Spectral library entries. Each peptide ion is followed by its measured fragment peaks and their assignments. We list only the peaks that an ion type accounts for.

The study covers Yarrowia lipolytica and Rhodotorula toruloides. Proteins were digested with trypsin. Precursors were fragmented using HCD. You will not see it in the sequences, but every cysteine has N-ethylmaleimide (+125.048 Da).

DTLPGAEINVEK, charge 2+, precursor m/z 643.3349
129.101, 10 y1-18
147.112, 4 y1
155.081, 2 int(PG)
189.086, 4 a2
199.071, 9 b2-18
217.081, 11 b2
226.117, 5 int(PGA)
276.158, 3 y2
312.154, 18 b3-18
355.161, 6 int(PGAE)
468.246, 3 int(PGAEI)
478.755, 100 y9^2
489.266, 4 y4
535.298, 5 y10^2
602.350, 5 y5
731.392, 5 y6
802.428, 7 y7
859.453, 21 y8
956.504, 87 y9
How sure: 99%

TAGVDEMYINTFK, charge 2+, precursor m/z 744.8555
120.080, 44 imm. F
129.102, 25 y1-18
130.086, 8 y1-17
136.075, 12 imm. Y
145.096, 49 a2
147.112, 18 y1
173.091, 36 b2
221.128, 7 int(TF-28)
230.113, 51 b3
245.076, 10 int(DE)
249.122, 7 int(TF)
294.181, 28 y2
301.187, 25 a4
329.182, 11 b4
395.229, 11 y3
426.196, 8 b5-18
509.272, 22 y4
622.355, 20 y5
735.846, 12 precursor-18^2
785.420, 35 y6
916.460, 30 y7
1045.505, 29 y8
1160.528, 100 y9
1242.567, 15 y10-17
1259.593, 10 y10
1316.617, 52 y11
How sure: 99%

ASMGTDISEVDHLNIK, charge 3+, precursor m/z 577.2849
110.070, 41 imm. H
129.101, 32 y1-18
130.085, 26 y1-17
131.080, 39 a2
147.111, 66 y1
159.075, 48 b2
260.195, 26 y2
374.237, 32 y3
624.378, 29 y5
692.355, 33 y12^2
692.859, 37 y12^2 isotope
720.870, 100 y13^2
786.392, 30 y14^2
838.473, 25 y7
967.519, 27 y8
1054.550, 60 y9
1055.554, 64 y9 isotope
How sure: 99%

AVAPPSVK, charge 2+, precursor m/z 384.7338
129.102, 2 y1-18
130.086, 1 y1-17
141.102, 13 int(AP-28)
143.118, 100 a2
147.113, 3 y1
167.082, 1 int(PS-18)
169.097, 11 int(AP)
171.113, 43 b2
185.092, 1 int(PS)
242.150, 6 b3
246.181, 3 y2
264.163, 19 y5^2
266.150, 4 int(APP)
282.144, 2 int(PPS)
284.160, 2 int(PSV)
299.682, 4 y6^2
315.202, 2 y3-18
333.213, 3 y3
353.180, 3 int(APPS)
381.213, 4 int(PPSV)
412.255, 3 y4-18
430.265, 30 y4
509.308, 6 y5-18
527.318, 67 y5
580.345, 8 y6-18
598.354, 85 y6
697.422, 2 y7
How sure: 99%